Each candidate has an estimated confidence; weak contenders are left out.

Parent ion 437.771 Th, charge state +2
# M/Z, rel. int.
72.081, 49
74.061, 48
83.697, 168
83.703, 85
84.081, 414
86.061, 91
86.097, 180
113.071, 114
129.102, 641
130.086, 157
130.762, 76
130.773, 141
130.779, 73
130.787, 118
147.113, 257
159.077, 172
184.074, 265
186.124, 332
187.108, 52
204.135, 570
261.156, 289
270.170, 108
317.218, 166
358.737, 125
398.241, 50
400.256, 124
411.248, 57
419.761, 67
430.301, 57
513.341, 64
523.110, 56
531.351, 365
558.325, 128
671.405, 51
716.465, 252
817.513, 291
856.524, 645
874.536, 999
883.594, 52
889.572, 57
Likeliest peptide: GTGKTLIGK (99%)
Mods: none | Formula: C38H71N11O12 | Calculated monoisotopic mass: 873.5284 Da | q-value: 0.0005 | Protein's organism: Homo sapiens | Neutral mass: 873.527 Da
Ions assigned:
147.113 → y1
204.135 → y2
317.218 → y3
430.301 → y4
531.351 → y5
716.465 → y7
358.737 → y7^2
817.513 → y8
159.077 → b2
558.325 → b6
671.405 → b7
129.102 → y1-18
130.086 → y1-17
186.124 → y2-18
187.108 → y2-17
513.341 → y5-18
400.256 → y8-18^2
874.536 → parent
74.061 → imm. T
84.081 → imm. K-17
86.097 → imm. L/I

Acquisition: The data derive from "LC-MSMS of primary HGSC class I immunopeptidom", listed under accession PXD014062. The sample comes from Homo sapiens. Sample details: material: ovarian tumor tissue; clinical group: high-grade serous ovarian carcinoma; extract: MHC class I immunoprecipitated peptides (W6/32). The peptides were measured without protease digestion. What were the spectra measured on? Q Exactive HF.